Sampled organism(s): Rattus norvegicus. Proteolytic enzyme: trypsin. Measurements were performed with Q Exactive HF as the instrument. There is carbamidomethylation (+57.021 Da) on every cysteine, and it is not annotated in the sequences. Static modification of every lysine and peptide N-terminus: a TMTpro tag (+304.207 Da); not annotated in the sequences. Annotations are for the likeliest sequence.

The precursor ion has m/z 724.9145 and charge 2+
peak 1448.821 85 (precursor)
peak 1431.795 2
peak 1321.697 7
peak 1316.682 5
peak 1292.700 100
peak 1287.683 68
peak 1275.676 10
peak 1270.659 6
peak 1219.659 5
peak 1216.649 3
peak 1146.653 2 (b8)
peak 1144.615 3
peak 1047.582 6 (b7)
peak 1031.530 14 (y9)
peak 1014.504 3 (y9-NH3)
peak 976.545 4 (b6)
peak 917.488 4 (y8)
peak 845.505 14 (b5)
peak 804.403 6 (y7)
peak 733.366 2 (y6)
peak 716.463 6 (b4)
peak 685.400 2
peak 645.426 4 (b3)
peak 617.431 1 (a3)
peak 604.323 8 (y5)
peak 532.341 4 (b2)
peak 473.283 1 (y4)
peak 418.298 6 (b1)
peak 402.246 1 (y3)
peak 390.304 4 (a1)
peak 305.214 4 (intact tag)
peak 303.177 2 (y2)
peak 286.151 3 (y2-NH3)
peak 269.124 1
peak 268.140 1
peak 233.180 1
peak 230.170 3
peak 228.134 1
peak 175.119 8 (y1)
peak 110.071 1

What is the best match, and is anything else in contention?
INIAEMAVQR [99%]